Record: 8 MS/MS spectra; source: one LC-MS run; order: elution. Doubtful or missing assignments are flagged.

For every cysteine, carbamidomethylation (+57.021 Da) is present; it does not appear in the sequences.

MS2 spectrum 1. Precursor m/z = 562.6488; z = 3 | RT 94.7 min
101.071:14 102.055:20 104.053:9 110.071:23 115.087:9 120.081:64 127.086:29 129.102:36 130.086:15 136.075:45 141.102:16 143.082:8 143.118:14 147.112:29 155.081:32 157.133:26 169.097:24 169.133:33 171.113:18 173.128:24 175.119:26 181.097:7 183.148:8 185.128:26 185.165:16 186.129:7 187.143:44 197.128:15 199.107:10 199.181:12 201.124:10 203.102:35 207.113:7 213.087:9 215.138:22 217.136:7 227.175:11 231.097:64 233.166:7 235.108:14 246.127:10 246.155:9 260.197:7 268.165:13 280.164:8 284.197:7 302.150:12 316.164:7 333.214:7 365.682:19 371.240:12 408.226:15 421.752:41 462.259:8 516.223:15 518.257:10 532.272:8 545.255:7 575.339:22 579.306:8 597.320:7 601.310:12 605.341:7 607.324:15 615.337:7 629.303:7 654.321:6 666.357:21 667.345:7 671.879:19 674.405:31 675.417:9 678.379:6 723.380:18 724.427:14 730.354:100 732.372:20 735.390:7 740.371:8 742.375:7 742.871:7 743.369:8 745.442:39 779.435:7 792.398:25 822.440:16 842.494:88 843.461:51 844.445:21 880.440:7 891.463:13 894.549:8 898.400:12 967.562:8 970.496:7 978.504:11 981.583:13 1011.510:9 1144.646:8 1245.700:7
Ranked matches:
1. TELPTYSGLTHLVVR (90%)
Precursor mass error: +5.8 ppm; Precursor neutral mass: 1684.925 Da
Identified fragments:
b2+ 231.097
prec++ 843.461
imm. Y 136.075
a2+ 203.102
y1+ 175.119
imm. H 110.071
imm. E 102.055
y12++ 671.879
y9+ 981.583
b2-H2O+ 213.087
y10+ 1144.646
y8+ 894.549
y11+ 1245.700
Likely also present: TIRPM(+15.99)DLPAVIESVK (3+, m/z 562.31): y1+ 147.112, b2+ 215.138, y3+ 333.214, b3+ 371.240, y5+ 575.339, y6+ 674.405, b6+ 730.354, y7+ 745.442, y8+ 842.494

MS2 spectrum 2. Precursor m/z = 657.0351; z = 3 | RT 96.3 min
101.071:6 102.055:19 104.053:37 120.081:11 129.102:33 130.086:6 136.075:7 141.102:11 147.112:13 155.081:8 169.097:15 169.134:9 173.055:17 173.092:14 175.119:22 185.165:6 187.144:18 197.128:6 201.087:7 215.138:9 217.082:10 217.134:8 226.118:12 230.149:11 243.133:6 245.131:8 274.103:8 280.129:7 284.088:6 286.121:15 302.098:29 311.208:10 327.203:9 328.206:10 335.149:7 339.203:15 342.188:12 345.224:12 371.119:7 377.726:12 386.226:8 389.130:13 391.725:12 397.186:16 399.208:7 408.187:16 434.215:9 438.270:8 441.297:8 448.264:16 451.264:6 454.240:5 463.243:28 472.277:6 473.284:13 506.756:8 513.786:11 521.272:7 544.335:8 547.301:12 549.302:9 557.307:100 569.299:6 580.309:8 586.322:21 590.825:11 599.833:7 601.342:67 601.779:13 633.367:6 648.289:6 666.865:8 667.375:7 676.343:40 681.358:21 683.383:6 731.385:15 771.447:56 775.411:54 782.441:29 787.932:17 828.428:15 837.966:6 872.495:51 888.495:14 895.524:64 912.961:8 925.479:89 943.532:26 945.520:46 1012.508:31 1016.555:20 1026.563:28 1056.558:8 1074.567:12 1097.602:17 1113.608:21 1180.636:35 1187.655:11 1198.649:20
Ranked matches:
1. TKLENPVLMATIGGAQGLR (99%)
Precursor mass error: +0.4 ppm; Precursor neutral mass: 1968.083 Da
Identified fragments:
y6+ 601.342
b8+ 895.524
y8+ 771.447
y9+ 872.495
imm. M 104.053
b11-H2O+ 1180.636
b7+ 782.441
b9+ 1026.563
y10+ 943.532
y1+ 175.119
b5+ 586.322
b11+ 1198.649
imm. E 102.055
b10+ 1097.602
b8++ 448.264
y4+ 473.284
b7++ 391.725
y11+ 1074.567
b6++ 342.188
y3+ 345.224
y12+ 1187.655
b11-H2O++ 590.825
b2+ 230.149
b9++ 513.786
b10++ 549.302
y11-H2O+ 1056.558
y8++ 386.226
b11++ 599.833
imm. Q 101.071
b5-NH3+ 569.299
b4+ 472.277
Likely also present: EAPAGLVELVCR (2+, m/z 657.35): b2+ 201.087, y2+ 335.149, y3+ 434.215, y4+ 547.301, y5+ 676.343, y6+ 775.411, y7+ 888.495, y8+ 945.520, y9+ 1016.555, y10+ 1113.608

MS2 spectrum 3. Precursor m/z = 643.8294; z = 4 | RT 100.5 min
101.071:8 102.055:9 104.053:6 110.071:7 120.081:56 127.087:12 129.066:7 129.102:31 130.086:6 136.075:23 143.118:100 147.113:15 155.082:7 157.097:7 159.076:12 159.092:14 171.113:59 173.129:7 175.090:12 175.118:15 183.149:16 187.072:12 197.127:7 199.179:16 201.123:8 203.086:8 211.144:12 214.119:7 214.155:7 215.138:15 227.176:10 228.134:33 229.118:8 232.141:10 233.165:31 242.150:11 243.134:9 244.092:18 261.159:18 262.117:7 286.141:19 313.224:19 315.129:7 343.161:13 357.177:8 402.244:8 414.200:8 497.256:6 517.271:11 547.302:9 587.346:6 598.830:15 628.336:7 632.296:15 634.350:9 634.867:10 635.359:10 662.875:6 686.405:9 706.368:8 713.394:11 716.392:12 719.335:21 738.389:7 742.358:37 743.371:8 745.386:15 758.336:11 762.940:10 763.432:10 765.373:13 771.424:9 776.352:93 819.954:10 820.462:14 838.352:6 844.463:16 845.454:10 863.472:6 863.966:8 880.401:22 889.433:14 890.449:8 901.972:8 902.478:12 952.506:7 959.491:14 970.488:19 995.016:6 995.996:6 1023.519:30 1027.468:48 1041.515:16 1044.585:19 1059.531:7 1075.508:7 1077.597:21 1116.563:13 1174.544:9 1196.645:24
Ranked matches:
1. VAGIDAGADDYVTKPFHVEEVLAR (99%)
Precursor mass error: -3.3 ppm; Precursor neutral mass: 2571.288 Da
Identified fragments:
a2+ 143.118
b2+ 171.113
imm. F 120.081
b3+ 228.134
y18++ 1023.519
y10+ 1196.645
imm. Y 136.075
internal GID 286.141
internal DAG 244.092
y14++ 844.463
y1+ 175.118
y10++ 598.830
y16++ 959.491
y20++ 1116.563
y6+ 716.392
y15++ iso1 902.478
y12++ 713.394
internal AGI 242.150
y13++ 762.940
imm. E 102.055
y15++ 901.972
internal AGID 357.177
y19+++ 706.368
y8+ 952.506
imm. H 110.071
internal DAGA 315.129
y17++ 995.016
y5+ 587.346
y11++ 662.875

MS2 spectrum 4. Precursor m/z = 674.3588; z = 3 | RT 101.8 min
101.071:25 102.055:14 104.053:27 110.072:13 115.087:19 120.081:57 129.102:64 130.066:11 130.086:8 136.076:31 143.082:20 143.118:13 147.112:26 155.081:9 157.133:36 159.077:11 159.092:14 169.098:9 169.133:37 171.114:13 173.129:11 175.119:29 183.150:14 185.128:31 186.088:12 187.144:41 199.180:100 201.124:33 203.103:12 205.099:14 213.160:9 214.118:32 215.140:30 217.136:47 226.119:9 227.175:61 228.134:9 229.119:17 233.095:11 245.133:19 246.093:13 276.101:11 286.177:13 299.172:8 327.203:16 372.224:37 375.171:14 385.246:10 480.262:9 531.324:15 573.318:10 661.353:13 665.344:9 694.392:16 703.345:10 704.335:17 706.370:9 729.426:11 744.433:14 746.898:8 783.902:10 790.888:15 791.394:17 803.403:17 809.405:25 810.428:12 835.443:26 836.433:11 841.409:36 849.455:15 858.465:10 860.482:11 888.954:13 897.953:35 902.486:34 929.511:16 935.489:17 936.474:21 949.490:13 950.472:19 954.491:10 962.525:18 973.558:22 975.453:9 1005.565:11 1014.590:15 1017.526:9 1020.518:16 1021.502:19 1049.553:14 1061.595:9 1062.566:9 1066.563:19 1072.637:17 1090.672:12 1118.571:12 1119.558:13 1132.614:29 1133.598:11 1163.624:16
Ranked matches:
1. ILLTNDDGIHAEGLAALER (99%)
Precursor mass error: -2.1 ppm; Precursor neutral mass: 2020.055 Da
Identified fragments:
a2+ 199.180
b2+ 227.175
y16++ 841.409
y17++ 897.953
y1+ 175.119
y10+ 1066.563
y15++ iso1 791.394
y9+ 929.511
y15++ 790.888
imm. E 102.055
imm. H 110.072
y17-H2O++ 888.954
y7+ 729.426
y18++ 954.491
y8+ 858.465

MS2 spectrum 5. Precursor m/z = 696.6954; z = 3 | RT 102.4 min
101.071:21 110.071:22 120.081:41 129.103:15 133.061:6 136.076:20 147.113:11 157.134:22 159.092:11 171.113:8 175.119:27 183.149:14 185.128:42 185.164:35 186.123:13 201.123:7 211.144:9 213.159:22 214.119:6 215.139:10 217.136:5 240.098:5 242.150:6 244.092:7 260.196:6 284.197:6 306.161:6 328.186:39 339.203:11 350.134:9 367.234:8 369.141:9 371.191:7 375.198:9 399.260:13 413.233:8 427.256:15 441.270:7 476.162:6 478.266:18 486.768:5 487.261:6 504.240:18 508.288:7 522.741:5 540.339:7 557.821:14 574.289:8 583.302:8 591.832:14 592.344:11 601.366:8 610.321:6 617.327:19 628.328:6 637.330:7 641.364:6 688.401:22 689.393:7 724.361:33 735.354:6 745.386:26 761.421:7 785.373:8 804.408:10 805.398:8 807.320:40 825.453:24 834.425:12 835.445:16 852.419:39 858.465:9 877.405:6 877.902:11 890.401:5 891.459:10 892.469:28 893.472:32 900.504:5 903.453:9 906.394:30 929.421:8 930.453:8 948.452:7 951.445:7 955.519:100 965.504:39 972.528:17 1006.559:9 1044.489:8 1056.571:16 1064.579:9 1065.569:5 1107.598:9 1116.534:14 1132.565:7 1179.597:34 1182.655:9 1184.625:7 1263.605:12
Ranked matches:
1. DRFGSEDVPIFHSLEIAR (90%)
Precursor mass error: +9.9 ppm; Precursor neutral mass: 2087.064 Da
Identified fragments:
imm. F 120.081
b7+ 807.320
b8+ 906.394
y1+ 175.119
y7+ 825.453
imm. H 110.071
y6+ 688.401
y8+ 972.528
y15++ 835.445
internal LEIA 427.256
b10+ 1116.534
y10++ 591.832
b11+ 1263.605
y10+ 1182.655
y7++ 413.233
y5+ 601.366
b17-H2O++ 948.452
y11++ 641.364
b13-H2O++ 735.354
y8++ 486.768
Likely also present: IAIGEGSFQQTPLQIEAER (3+, m/z 696.37): b2+ 185.128, y3+ 375.198, y4+ 504.240, y5+ 617.327, b7+ 628.328, y6+ 745.386, y7+ 858.465, b9+ 903.453, y8+ 955.519, y9+ 1056.571, b11+ 1132.565, y10+ 1184.625

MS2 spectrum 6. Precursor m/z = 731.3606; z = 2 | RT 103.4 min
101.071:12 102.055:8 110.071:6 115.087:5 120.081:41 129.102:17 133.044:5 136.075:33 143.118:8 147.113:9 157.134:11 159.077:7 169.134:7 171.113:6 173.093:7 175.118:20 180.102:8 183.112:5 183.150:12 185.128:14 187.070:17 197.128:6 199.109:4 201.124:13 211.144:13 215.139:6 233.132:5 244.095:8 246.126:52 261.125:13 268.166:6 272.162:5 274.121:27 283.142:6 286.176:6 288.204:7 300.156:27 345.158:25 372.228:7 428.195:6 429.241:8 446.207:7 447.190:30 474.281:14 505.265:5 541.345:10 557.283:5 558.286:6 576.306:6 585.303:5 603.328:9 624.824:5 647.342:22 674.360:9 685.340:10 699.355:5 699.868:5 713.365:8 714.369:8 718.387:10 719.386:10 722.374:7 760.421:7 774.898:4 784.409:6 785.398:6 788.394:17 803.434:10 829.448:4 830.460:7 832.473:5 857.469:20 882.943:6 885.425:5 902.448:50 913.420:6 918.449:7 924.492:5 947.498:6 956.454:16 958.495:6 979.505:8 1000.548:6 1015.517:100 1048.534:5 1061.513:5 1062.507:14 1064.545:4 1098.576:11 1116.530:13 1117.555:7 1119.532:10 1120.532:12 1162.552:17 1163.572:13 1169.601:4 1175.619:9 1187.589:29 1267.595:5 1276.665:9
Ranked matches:
1. DALM(+15.99)INNAEWLR (99%)
Precursor mass error: -1.1 ppm; Precursor neutral mass: 1460.707 Da
Identified fragments:
y8+ 1015.517
y7+ 902.448
b4+ 447.190
b3+ 300.156
y1+ 175.118
b2+ 187.070
y6+ 788.394
y9+ 1162.552
y3+ 474.281
y5+ 674.360
y4+ 603.328
imm. E 102.055
y2+ 288.204
a2+ 159.077
prec-CH4SO++ 699.355
y7-NH3+ 885.425
y4-H2O+ 585.303
a3+ 272.162
Likely also present: ALTLDDLAAASGVSR (2+, m/z 730.40): b2+ 185.128, b3+ 286.176, y6+ 576.306, y7+ 647.342, y8+ 718.387, y11+ 1061.513

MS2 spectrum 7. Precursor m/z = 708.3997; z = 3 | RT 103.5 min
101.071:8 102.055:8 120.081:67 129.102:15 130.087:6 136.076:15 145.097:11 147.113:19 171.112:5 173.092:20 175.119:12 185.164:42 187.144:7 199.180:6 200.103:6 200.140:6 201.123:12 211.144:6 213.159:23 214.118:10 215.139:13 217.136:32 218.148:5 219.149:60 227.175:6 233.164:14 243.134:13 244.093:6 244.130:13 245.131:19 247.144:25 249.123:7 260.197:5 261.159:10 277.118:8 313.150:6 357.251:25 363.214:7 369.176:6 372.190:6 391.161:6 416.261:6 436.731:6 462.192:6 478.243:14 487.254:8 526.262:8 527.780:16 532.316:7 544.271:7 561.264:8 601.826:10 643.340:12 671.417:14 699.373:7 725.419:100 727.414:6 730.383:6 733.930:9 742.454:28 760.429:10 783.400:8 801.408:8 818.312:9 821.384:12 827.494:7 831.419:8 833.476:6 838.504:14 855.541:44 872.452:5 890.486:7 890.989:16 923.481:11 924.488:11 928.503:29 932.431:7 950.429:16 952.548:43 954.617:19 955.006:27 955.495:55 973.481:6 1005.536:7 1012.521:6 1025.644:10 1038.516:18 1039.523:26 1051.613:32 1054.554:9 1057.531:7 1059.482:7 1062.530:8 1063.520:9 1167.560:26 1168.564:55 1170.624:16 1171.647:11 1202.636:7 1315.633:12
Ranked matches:
1. TAAQTAVSAATVVNLPAAEPLK (90%)
Precursor mass error: +6.5 ppm; Precursor neutral mass: 2122.177 Da
Identified fragments:
y7+ 725.419
b11-H2O+ 955.495
y9+ 952.548
y10+ 1051.613
y3+ 357.251
b2+ 173.092
y1+ 147.113
y1-H2O+ 129.102
y8+ 838.504
b3+ 244.130
b7+ 643.340
a2+ 145.097
b13+ 1171.647
b12-H2O+ 1054.554
imm. Q 101.071
b9-H2O+ 783.400
b9+ 801.408
imm. E 102.055
b6-H2O+ 526.262
y7++ 363.214
b6+ 544.271
internal PAAE 369.176
b4+ 372.190
y1-NH3+ 130.087
b11+ 973.481
b8+ 730.383
b10+ 872.452
y2+ 260.197

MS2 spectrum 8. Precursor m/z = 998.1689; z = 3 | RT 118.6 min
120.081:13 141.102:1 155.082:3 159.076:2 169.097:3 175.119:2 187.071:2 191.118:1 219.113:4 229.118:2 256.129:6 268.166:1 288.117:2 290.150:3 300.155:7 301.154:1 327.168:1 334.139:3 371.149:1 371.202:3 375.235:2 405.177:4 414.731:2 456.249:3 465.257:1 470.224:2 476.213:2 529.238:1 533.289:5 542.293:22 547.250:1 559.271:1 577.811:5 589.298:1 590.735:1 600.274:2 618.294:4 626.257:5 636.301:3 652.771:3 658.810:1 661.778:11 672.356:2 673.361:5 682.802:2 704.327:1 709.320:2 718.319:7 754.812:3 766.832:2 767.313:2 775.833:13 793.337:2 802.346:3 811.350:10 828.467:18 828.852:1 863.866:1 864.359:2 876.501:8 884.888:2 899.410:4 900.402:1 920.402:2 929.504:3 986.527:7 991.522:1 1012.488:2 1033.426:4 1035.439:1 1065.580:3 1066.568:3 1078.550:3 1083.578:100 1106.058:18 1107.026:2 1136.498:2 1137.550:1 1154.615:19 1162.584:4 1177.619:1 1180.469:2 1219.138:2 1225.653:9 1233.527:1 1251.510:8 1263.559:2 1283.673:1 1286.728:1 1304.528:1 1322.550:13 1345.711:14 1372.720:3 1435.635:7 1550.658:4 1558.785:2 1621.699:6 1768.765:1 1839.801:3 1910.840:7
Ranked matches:
1. TASFASAPEGGSATVEAIPAVSDPGLSTFVR (60%)
Precursor neutral mass: 2991.485 Da
Identified fragments:
y13+ 1345.711
imm. F 120.081
y8+ 876.501
y13++ 673.361
b7-H2O+ 618.294
y10+ 1078.550
b2-H2O+ 155.082
b7+ 636.301
y1+ 175.119
b6-H2O+ 547.250
y9+ 991.522
y11+ 1177.619

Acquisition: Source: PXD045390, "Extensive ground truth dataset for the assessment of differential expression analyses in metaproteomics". Protease: trypsin. MS instrument: Orbitrap Exploris 480 | fragmentation: HCD.